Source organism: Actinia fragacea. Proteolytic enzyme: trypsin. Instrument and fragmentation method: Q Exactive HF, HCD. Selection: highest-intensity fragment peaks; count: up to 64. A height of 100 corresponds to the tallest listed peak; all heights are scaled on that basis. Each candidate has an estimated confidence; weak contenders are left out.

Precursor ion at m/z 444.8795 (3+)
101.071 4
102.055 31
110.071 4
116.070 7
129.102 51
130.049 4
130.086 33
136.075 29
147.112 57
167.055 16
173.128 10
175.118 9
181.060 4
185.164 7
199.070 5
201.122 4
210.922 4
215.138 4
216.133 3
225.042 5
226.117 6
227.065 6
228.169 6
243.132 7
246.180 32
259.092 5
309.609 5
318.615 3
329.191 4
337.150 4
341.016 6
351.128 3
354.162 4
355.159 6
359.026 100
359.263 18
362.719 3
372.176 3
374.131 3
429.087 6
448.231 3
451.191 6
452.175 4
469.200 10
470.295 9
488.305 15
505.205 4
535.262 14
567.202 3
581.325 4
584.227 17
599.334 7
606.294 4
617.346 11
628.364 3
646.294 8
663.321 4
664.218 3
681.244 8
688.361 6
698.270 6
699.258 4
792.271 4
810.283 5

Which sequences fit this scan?
EDKNDNEELVK, 99%

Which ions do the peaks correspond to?
m/z 147.112: y1+
m/z 246.180: y2+
m/z 359.263: y3+
m/z 488.305: y4+
m/z 617.346: y5+
m/z 129.102: y1-H2O+
m/z 130.086: y1-NH3+
m/z 228.169: y2-H2O+
m/z 470.295: y4-H2O+
m/z 599.334: y5-H2O+
m/z 227.065: b2-H2O+
m/z 355.159: b3-H2O+
m/z 469.200: b4-H2O+
m/z 584.227: b5-H2O+
m/z 698.270: b6-H2O+
m/z 699.258: b6-NH3+
m/z 102.055: a1+
m/z 354.162: internal EEL-H2O
m/z 372.176: internal EEL

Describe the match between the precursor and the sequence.
Calculated m/z: 444.8808; error: -2.9 ppm.

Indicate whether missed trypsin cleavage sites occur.
It contains 1, located after K3.

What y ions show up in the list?
y1, y2, y3, y4 and y5.

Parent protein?
Vesicle-associated membrane protein-associated protein B-like (LOC116292475, A0A6P8HL52, Actinia tenebrosa), residues 200 to 210.